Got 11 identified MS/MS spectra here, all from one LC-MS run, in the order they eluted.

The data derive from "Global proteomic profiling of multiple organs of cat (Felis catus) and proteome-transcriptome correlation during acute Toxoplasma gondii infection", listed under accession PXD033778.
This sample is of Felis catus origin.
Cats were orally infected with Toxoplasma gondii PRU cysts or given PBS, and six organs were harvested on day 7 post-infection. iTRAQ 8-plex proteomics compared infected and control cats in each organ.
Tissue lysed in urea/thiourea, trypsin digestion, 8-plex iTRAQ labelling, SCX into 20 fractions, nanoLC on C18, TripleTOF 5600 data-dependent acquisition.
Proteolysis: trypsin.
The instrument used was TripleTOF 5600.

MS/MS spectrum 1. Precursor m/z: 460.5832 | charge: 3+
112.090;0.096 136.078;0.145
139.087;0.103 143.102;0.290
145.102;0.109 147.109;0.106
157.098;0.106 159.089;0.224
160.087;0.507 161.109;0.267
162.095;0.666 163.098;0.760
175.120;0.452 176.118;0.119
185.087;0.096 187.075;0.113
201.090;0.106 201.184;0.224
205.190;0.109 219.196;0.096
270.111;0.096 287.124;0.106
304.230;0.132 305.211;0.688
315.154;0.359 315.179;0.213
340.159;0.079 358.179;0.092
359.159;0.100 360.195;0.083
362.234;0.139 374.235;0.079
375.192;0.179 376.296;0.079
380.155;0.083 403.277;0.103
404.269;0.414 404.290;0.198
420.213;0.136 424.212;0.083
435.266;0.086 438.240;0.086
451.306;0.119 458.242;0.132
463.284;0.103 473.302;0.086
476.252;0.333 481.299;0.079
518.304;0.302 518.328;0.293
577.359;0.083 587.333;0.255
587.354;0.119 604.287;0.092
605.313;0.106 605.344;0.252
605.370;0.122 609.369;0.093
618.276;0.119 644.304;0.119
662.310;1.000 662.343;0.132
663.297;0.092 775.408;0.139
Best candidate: (itraq8)-VNSLGETAER [near certain]
Mods: an iTRAQ 8-plex tag on the N-terminus; Calculated monoisotopic mass: 1378.7359 Da; Protein: Spectrin alpha, non-erythrocytic 1 (SPTAN1, A0ABI8AFI9); Taxon: Felis catus; Neutral mass: 1378.728 Da
Peak annotations:
175.12  y1
358.18  y3-NH3
359.16  int(GETA)
375.19  y3
376.30  a1
404.29  b1
458.24  y4-H2O
476.25  y4
518.33  b2
577.36  a3
587.35  b3-H2O
605.34  b3
644.30  y6-H2O
662.31  y6
775.41  y7

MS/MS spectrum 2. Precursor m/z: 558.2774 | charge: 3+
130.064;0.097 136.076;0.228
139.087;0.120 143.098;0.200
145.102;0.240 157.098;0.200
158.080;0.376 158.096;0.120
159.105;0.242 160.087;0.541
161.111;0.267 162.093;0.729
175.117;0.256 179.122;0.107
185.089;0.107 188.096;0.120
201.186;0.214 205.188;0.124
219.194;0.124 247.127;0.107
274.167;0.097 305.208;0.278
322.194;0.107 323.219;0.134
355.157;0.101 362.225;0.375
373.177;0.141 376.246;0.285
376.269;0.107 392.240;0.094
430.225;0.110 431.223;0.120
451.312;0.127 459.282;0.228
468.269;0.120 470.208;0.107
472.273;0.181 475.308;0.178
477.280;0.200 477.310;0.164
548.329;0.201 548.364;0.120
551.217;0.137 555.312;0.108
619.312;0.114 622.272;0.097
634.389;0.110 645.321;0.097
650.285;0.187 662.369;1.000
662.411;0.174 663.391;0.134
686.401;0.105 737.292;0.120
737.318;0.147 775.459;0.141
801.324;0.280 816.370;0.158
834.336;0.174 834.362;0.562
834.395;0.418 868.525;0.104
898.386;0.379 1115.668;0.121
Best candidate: (itraq8)-ATANLPSYNM(ox)DR [near certain]
Mods: an iTRAQ 8-plex tag on the N-terminus and oxidation on M10; Calculated monoisotopic mass: 1671.8193 Da; Protein: UBA domain-containing protein (UBAC1, A0ABI8AEG7); Taxon: Felis catus; Neutral mass: 1671.810 Da
Peak annotations:
136.08  immonium Y
175.12  y1
305.21  whole tag
373.18  y3-CH4SO
376.25  b1
459.28  b2-H2O
548.33  b3
551.22  y4
650.29  y5-CH4SO
662.37  b4
737.32  y6-CH4SO
775.46  b5
834.36  y7-CH4SO

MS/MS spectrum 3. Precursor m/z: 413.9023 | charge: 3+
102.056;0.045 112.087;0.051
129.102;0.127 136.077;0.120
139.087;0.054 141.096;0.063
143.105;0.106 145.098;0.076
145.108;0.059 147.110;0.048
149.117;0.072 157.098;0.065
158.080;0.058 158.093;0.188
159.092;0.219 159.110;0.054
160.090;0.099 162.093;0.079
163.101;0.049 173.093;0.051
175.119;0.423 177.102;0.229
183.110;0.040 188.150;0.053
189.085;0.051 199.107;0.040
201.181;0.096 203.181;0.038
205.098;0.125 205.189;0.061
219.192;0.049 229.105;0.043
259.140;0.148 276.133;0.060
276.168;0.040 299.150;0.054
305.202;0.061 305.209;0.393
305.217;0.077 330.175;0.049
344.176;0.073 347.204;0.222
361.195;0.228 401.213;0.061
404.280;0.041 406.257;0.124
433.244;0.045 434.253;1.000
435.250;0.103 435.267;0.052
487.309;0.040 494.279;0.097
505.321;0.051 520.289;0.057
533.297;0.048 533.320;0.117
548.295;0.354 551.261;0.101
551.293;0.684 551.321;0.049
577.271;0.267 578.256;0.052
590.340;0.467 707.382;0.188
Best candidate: (itraq8)-EVGVGFATR [near certain]
Mods: an iTRAQ 8-plex tag on the N-terminus; Calculated monoisotopic mass: 1238.6926 Da; Protein: Cytosolic fatty-acid binding proteins domain-containing protein (FABP4, A0ABI7W7X0); Taxon: Felis catus; Neutral mass: 1238.685 Da
Peak annotations:
102.06  immonium E
112.09  immonium R-NH3
129.10  int(VG-CO)
145.10  int(AT-CO)
157.10  int(VG)
158.09  y1-NH3
173.09  int(AT)
175.12  y1
177.10  int(GF-CO)
205.10  int(GF)
259.14  y2-NH3
276.13  int(GFA)
276.17  y2
330.18  y3-NH3
347.20  y3
406.26  a1
434.25  b1
494.28  y4
505.32  a2
533.32  b2
551.29  y5
590.34  b3
707.38  y7

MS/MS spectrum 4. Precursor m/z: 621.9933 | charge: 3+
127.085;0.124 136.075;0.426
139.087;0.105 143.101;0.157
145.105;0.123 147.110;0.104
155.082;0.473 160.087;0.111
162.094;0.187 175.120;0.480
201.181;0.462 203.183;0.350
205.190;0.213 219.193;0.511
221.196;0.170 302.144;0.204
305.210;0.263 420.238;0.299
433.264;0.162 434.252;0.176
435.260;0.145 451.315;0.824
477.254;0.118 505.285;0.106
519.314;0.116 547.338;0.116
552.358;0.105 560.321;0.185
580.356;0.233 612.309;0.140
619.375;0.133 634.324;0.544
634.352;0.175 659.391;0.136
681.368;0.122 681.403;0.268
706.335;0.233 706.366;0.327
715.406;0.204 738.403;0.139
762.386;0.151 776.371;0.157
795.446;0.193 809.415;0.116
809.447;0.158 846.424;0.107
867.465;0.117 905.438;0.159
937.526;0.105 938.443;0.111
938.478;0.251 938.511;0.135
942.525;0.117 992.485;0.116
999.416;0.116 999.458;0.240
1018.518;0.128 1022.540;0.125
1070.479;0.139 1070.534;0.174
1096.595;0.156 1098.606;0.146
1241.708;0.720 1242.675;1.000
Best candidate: (itraq8)-DVDYSDALTEK(itraq8) [near certain]
Mods: an iTRAQ 8-plex tag on the N-terminus and an iTRAQ 8-plex tag on K11; Calculated monoisotopic mass: 1862.9723 Da; Protein: SWI/SNF related, matrix associated, actin dependent regulator of chromatin, subfamily a, member 2 (SMARCA2, A0ABI7WVJ7); Taxon: Felis catus; Neutral mass: 1862.958 Da
Peak annotations:
136.08  immonium Y
305.21  whole tag
420.24  b1
433.26  y5(2+)
451.32  y1
519.31  b2
580.36  y2
634.32  b3
681.40  y3
999.46  b6
1070.48  b7

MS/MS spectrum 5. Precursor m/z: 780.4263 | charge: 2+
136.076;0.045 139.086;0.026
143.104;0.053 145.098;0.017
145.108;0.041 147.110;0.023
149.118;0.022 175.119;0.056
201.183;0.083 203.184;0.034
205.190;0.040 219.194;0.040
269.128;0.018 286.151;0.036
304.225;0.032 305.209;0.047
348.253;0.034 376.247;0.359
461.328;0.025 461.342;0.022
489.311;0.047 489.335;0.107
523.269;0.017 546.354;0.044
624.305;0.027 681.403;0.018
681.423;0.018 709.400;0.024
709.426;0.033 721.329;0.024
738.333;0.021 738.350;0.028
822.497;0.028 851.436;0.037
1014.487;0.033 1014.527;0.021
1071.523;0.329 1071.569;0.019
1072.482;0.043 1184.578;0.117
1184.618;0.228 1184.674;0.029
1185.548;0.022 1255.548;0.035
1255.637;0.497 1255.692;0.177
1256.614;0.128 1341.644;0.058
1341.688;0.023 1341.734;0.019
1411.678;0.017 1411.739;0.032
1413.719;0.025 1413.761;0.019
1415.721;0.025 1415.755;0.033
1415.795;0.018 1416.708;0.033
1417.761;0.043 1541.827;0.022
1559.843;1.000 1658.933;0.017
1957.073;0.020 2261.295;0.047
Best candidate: (itraq8)-AIGYLNTGYQR [near certain]
Mods: an iTRAQ 8-plex tag on the N-terminus; Calculated monoisotopic mass: 1558.8410 Da; Protein: Alpha-2-macroglobulin (A2M, A0ABI7YCN6); Taxon: Felis catus; Neutral mass: 1558.838 Da
Peak annotations:
136.08  immonium Y
175.12  y1
286.15  y2-NH3
348.25  a1
376.25  b1
461.34  a2
489.34  b2
523.27  y4
546.35  b3
624.31  y5
681.42  a4
709.43  b4
721.33  y6-NH3
738.35  y6
822.50  b5
851.44  y7
1014.49  y8
1071.52  y9
1184.62  y10
1559.84  p

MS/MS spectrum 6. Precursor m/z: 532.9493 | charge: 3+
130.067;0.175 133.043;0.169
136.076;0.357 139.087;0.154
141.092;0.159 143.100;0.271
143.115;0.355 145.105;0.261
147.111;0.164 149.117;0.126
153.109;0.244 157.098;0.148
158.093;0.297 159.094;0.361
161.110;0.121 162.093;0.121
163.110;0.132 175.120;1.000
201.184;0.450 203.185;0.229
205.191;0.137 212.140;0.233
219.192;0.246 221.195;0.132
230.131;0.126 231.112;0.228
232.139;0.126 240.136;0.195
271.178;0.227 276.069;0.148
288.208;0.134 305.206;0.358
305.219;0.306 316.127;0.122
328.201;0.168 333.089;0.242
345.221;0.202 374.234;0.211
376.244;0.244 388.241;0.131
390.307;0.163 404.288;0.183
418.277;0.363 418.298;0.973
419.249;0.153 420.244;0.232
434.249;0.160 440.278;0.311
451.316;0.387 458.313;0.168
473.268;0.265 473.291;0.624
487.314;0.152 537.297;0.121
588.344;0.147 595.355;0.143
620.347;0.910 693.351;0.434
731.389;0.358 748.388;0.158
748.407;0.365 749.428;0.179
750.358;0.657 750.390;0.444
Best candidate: (itraq8)-IC(cam)DGVQFGAGIR [near certain]
Mods: an iTRAQ 8-plex tag on the N-terminus and carbamidomethylation on C2; Calculated monoisotopic mass: 1595.8397 Da; Protein: POTRA domain-containing protein (SAMM50, A0ABI7YF38); Taxon: Felis catus; Neutral mass: 1595.826 Da
Peak annotations:
133.04  immonium C(cam)
158.09  y1-NH3
175.12  y1
271.18  y2-NH3
288.21  y2
328.20  y3-NH3
333.09  int(C(cam)DG)
345.22  y3
390.31  a1
418.30  b1
473.29  y5
620.35  y6
693.35  b3
731.39  y7-NH3
748.41  y7
750.39  b4

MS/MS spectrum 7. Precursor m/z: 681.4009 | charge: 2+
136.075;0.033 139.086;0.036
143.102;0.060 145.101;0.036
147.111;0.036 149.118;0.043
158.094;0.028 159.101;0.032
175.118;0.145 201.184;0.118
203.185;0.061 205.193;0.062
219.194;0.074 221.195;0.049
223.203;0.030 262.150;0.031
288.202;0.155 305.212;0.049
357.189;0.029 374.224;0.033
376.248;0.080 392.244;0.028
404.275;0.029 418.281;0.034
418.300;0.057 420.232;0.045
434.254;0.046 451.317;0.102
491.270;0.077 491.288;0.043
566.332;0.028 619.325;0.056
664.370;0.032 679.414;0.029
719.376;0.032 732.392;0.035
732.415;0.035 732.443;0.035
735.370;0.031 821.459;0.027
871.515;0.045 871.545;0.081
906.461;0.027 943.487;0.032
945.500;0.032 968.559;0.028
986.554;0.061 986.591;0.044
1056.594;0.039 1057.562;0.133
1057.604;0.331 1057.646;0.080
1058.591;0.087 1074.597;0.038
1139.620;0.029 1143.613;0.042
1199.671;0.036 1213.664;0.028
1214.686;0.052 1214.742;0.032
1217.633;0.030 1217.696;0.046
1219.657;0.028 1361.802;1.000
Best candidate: (itraq8)-ADQLIQTLR [near certain]
Mods: an iTRAQ 8-plex tag on the N-terminus; Calculated monoisotopic mass: 1360.7981 Da; Protein: Cadherin-6 (CDH6, A0ABI7ZUF8); Taxon: Felis catus; Neutral mass: 1360.787 Da
Peak annotations:
158.09  y1-NH3
175.12  y1
288.20  y2
305.21  whole tag
376.25  b1
491.27  b2
619.33  b3
732.42  b4
871.55  y7
968.56  y8-H2O
986.55  y8
1056.59  b7-H2O
1057.56  b7-NH3
1074.60  b7
1361.80  p

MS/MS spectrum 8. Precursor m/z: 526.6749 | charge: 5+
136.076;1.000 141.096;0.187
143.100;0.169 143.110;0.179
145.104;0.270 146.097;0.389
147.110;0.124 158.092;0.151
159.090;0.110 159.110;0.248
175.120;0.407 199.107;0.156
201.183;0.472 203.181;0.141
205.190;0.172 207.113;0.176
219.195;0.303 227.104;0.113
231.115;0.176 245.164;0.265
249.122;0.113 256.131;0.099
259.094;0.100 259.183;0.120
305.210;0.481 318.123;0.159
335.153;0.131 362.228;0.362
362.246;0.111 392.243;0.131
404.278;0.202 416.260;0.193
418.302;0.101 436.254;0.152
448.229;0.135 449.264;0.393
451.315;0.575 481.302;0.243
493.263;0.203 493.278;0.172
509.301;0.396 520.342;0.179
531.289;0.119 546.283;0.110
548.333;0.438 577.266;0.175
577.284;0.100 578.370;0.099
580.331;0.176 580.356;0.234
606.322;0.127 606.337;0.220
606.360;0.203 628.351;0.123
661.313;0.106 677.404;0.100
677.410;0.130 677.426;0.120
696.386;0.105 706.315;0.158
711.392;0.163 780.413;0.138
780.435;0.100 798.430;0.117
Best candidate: (itraq8)-SGVYSVSVGGSDAYFTAPEK(itraq8) [very likely]
Mods: an iTRAQ 8-plex tag on the N-terminus and an iTRAQ 8-plex tag on K20; Calculated monoisotopic mass: 2628.3533 Da; Protein: Pentraxin family member (CRP, A0ABI7XJI2); Taxon: Felis catus; Neutral mass: 2628.338 Da
Peak annotations:
136.08  immonium Y
305.21  whole tag
392.24  b1
449.26  b2
451.32  y1
520.34  a3
548.33  b3
580.36  y2
677.41  y3
711.39  b4
780.41  b5-H2O
798.43  b5

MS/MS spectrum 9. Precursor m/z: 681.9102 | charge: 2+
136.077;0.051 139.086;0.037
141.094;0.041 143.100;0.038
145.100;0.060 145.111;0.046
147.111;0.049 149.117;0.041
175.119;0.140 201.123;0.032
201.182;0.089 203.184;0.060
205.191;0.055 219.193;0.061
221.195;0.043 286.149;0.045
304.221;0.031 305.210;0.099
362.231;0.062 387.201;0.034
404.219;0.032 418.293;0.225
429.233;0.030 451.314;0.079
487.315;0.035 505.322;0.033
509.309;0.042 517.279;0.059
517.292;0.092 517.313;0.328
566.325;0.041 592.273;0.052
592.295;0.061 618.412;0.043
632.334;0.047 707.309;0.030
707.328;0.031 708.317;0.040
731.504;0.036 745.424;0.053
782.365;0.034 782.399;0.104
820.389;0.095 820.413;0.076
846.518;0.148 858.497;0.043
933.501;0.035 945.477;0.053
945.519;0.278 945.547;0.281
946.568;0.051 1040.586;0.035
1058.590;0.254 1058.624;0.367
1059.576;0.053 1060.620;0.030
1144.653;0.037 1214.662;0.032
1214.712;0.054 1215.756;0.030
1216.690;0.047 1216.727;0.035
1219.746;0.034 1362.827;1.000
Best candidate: (itraq8)-ISLLDLTQR [near certain]
Mods: an iTRAQ 8-plex tag on the N-terminus; Calculated monoisotopic mass: 1361.8185 Da; Protein: Microtubule actin crosslinking factor 1 (MACF1, A0ABI8AGN4); Taxon: Felis catus; Neutral mass: 1361.806 Da
Peak annotations:
175.12  y1
286.15  y2-NH3
305.21  whole tag
387.20  y3-NH3
404.22  y3
418.29  b1
429.23  int(SLLD)
487.32  b2-H2O
505.32  b2
517.31  y4
618.41  b3
632.33  y5
731.50  b4
745.42  y6
846.52  b5
858.50  y7
945.55  y8
1362.83  p

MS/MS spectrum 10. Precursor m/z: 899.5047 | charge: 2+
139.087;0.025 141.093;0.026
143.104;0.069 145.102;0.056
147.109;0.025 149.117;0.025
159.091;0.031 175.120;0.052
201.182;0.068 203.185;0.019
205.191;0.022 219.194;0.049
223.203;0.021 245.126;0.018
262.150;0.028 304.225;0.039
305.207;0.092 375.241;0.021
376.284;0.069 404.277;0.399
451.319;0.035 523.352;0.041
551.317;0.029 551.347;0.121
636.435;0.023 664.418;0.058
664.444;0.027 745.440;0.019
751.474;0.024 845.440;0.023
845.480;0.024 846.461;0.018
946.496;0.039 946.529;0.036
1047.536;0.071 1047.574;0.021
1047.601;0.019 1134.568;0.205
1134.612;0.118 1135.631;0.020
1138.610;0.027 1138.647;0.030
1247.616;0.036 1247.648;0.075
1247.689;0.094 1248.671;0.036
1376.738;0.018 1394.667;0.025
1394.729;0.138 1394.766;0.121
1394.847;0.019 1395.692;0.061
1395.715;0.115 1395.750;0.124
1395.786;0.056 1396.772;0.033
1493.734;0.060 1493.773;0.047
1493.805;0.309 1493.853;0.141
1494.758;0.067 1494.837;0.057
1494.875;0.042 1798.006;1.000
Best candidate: (itraq8)-VFLSTTGGAWVISR [near certain]
Mods: an iTRAQ 8-plex tag on the N-terminus; Calculated monoisotopic mass: 1797.0092 Da; Protein: Dimethylaniline monooxygenase [N-oxide-forming] (FMO1, A0ABI7WAA9); Taxon: Felis catus; Neutral mass: 1796.995 Da
Peak annotations:
159.09  immonium W
175.12  y1
245.13  y2-NH3
262.15  y2
375.24  y3
376.28  a1
404.28  b1
523.35  a2
551.35  b2
636.44  a3
664.44  b3
751.47  b4
845.48  y8
946.50  y9
1047.57  y10
1134.61  y11
1138.65  b9
1247.69  y12
1376.74  y13-H2O
1394.73  y13

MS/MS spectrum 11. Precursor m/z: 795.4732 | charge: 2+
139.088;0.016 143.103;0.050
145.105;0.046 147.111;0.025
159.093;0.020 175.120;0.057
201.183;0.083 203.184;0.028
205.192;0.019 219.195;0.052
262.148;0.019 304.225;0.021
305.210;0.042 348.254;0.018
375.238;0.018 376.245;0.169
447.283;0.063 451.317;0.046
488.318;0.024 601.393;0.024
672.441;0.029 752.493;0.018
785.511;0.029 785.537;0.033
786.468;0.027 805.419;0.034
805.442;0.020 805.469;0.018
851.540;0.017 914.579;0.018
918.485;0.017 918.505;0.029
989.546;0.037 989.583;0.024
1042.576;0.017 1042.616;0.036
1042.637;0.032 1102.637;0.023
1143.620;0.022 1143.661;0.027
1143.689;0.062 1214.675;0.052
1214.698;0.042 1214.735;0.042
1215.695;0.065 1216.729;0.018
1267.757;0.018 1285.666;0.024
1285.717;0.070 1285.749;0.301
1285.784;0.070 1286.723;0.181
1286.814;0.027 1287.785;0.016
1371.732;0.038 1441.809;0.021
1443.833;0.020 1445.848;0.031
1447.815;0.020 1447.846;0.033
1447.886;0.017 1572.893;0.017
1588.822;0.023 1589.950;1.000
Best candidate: (itraq8)-AATQELALLISR [near certain]
Mods: an iTRAQ 8-plex tag on the N-terminus; Calculated monoisotopic mass: 1588.9455 Da; Protein: SH3 domain-containing protein (EVPL, A0ABI8AH94); Taxon: Felis catus; Neutral mass: 1588.932 Da
Peak annotations:
175.12  y1
262.15  y2
305.21  whole tag
348.25  a1
375.24  y3
376.25  b1
447.28  b2
488.32  y4
601.39  y5
672.44  y6
785.54  y7
786.47  p-H2O(2+)
805.44  b5
914.58  y8
918.51  b6
989.55  b7
1042.62  y9
1102.64  b8
1143.66  y10
1214.70  y11
1215.70  b9
1589.95  p